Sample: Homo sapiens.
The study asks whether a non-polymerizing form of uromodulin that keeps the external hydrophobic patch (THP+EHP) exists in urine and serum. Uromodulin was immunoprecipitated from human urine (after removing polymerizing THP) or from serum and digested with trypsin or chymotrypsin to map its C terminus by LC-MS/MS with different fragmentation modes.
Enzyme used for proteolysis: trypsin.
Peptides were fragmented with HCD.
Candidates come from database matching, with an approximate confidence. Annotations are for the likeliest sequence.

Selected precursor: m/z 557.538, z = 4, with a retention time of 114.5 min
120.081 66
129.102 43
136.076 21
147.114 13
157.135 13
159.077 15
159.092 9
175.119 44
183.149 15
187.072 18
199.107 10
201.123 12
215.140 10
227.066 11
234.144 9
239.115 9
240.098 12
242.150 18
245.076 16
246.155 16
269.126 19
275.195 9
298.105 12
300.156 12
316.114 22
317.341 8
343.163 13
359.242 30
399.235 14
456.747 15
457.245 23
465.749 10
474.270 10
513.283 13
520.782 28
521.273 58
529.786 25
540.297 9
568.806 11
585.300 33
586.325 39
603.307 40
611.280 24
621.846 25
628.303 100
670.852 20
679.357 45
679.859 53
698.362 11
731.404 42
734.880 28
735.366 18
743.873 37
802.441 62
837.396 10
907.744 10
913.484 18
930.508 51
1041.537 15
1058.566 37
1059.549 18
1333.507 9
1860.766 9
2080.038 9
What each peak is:
* 628.303 = b5
* 802.441 = y7
* 521.273 = y9-17^2
* 679.859 = y12^2+i
* 930.508 = y8
* 679.357 = y12^2
* 175.119 = y1
* 731.404 = y6
* 603.307 = y5
* 586.325 = y10^2
* 1058.566 = y9
* 743.873 = y13^2
* 585.300 = b10^2
* 359.242 = y3
* 520.782 = y9-18^2
* 734.880 = y13-18^2
* 621.846 = y11^2
* 529.786 = y9^2
* 611.280 = b5-17
* 457.245 = y4-17
* 316.114 = int. EDA
* 670.852 = y12-17^2
* 269.126 = b2-17
* 187.072 = int. DA
* 242.150 = int. LQ
* 735.366 = y13-17^2
* 913.484 = y8-17
* 246.155 = y2
* 245.076 = int. ED
* 1041.537 = y9-17
* 159.077 = int. DA-28
* 456.747 = y8-18^2
* 399.235 = b3
* 513.283 = b4
* 343.163 = int. LND
* 300.156 = int. DAL
* 298.105 = int. EDA-18
* 227.066 = int. ED-18
* 465.749 = y8^2
* 474.270 = y4
Rank 1: [Carbamyl]-NKLNDLEDALQQAKEDLAR
Probability correct: 0.85
Not ruled out: none
Modifications: carbamylation on the N-terminus
Explained intensity: 76%
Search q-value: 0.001
Source protein: Keratin, type II cytoskeletal 1 (KRT1, P04264)
Organism: Homo sapiens